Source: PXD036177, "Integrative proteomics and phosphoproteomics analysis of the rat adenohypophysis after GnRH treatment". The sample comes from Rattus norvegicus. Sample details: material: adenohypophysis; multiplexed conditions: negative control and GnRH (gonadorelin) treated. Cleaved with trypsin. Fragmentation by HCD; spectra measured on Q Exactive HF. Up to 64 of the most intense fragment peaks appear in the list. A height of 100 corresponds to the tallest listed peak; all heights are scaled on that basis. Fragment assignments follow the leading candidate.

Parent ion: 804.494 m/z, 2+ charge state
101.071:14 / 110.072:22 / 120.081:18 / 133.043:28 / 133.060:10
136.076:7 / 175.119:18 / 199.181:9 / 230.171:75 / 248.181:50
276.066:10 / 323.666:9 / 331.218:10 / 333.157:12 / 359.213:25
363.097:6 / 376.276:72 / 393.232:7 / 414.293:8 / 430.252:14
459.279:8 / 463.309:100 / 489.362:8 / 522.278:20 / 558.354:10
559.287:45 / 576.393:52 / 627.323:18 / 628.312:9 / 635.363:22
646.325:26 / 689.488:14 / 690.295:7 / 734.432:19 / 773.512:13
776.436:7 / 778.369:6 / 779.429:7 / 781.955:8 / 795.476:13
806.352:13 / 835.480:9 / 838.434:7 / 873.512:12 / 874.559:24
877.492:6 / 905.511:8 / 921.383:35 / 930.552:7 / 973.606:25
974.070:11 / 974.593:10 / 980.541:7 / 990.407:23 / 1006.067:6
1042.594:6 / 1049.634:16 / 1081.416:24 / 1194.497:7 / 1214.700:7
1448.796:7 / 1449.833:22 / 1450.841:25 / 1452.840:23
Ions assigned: {"376.276": "y1 +K(+229.16)", "489.362": "y2 +L", "773.512": "y6", "874.559": "y7 +T", "359.213": "b1 +(+229.16)-E", "522.278": "b2 +Y", "635.363": "b3 +I", "734.432": "b4 +V", "835.480": "b5 +T", "1214.700": "b10-H2O", "331.218": "a1", "136.076": "imm Y", "230.171": "intact tag"}
Suggested sequence: (+229.16)-EYIVTGGGLLK(+229.16)
Posterior probability: 99%
Modified residues: a TMT 6/10/11-plex tag on the N-terminus and a TMT 6/10/11-plex tag on K11
Backbone bonds with an ion: 7 of 10
Stretches of unproven order: G6-L9